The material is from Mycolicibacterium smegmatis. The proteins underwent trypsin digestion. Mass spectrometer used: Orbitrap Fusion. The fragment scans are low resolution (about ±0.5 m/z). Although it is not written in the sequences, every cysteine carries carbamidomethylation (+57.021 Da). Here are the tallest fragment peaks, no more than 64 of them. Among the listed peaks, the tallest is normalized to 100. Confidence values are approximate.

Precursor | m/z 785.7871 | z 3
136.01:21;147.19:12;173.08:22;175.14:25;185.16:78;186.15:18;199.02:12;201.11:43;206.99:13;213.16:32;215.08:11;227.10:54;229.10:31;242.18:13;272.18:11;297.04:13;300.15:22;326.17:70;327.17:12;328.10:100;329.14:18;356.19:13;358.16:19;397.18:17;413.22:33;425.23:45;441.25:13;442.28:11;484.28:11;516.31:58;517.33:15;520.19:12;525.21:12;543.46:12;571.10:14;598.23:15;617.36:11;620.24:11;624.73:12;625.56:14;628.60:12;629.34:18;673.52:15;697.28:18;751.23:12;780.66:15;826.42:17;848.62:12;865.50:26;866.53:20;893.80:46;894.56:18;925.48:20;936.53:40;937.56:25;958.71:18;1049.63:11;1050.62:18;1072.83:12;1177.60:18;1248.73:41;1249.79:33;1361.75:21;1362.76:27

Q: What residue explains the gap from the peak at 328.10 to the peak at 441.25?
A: Observed difference: 113.15. Matching residue: leucine or isoleucine (L/I). Residue mass: 113.08.

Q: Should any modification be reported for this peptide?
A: None.

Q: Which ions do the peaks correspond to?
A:
| m/z | ion |
|---|---|
| 328.10 | b3 |
| 185.16 | a2 |
| 516.31 | y4 |
| 893.80 | y16++ |
| 1248.73 | y11 |
| 936.53 | y8 |
| 1249.79 | y11 isotope |
| 213.16 | b2 |
| 865.50 | y7 |
| 175.14 | y1 |
| 937.56 | y8 isotope |
| 300.15 | a3 |
| 1361.75 | y12 |
| 629.34 | y5 |
| 1177.60 | y10 |
| 517.33 | y4 isotope |
| 780.66 | y14++ |
| 441.25 | b4 |
| 624.73 | y11++ |
| 1049.63 | y9 |

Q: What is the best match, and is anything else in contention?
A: LVDIEPEVVIAQLAHVIPIMR
Certainty: high, 99%

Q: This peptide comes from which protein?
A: Transcriptional regulator, TetR family (MSMEI_2493, I7G6U6), residues 119 to 139 (not unique: other genes encoding it, 1).